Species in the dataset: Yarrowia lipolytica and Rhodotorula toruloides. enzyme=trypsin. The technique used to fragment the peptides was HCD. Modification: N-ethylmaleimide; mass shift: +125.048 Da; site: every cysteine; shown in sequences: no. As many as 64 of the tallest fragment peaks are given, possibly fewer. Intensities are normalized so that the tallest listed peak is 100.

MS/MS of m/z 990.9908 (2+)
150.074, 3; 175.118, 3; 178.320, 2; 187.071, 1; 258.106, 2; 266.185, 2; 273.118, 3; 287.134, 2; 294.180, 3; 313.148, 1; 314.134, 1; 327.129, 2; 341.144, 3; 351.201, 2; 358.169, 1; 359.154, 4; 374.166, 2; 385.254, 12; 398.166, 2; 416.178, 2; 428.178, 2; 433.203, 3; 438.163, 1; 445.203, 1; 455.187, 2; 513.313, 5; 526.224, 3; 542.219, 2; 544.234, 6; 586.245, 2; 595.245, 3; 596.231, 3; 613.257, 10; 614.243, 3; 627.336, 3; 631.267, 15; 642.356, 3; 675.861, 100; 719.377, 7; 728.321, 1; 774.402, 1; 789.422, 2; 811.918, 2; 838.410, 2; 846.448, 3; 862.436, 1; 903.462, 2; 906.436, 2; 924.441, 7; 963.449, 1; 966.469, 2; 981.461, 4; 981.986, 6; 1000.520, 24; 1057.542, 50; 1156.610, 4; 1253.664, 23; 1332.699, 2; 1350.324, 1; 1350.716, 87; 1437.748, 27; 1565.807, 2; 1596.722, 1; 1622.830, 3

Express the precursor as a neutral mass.
Mass (neutral) 1979.967 Da, computed as (m/z − 1.00728) × 2.

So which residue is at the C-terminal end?
Arginine [R].

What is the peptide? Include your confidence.
ADATGQSPPVGPGGFEQPLR
Assignment confidence: 99%
Alternatives: nothing close

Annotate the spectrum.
{"175.118": "y1+", "385.254": "y3+", "513.313": "y4+", "642.356": "y5+", "789.422": "y6+", "846.448": "y7+", "903.462": "y8+", "1000.520": "y9+", "1057.542": "y10+", "1156.610": "y11+", "1253.664": "y12+", "627.336": "y12++", "1350.716": "y13+", "675.861": "y13++", "1437.748": "y14+", "719.377": "y14++", "1565.807": "y15+", "1622.830": "y16+", "811.918": "y16++", "862.436": "y17++", "187.071": "b2+", "258.106": "b3+", "359.154": "b4+", "416.178": "b5+", "544.234": "b6+", "631.267": "b7+", "728.321": "b8+", "924.441": "b10+", "981.461": "b11+", "1596.722": "b17+", "1332.699": "y13-H2O+", "774.402": "y15-H2O++", "341.144": "b4-H2O+", "398.166": "b5-H2O+", "526.224": "b6-H2O+", "613.257": "b7-H2O+", "614.243": "b7-NH3+", "906.436": "b10-H2O+", "963.449": "b11-H2O+", "981.986": "parent-H2O++", "273.118": "internal-GQS", "287.134": "internal-TGQ", "294.180": "internal-PPV", "313.148": "internal-QSP", "351.201": "internal-PPVG", "358.169": "internal-ATGQ", "374.166": "internal-TGQS"}

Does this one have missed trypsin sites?
Missed sites: 0.

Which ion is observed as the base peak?
The annotation at m/z 675.861 is y13++, which stands for the last 13 residues (PPVGPGGFEQPLR), charge 2+.

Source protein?
Cell polarity protein, Tea1 (Rt10032_c05g2231, A0A511KFM6, Rhodotorula toruloides), residues 19 to 38; number of other genes with the same peptide: 2.

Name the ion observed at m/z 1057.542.
It is y10+ at m/z 1057.542: the last 10 residues (GPGGFEQPLR), charge 1+.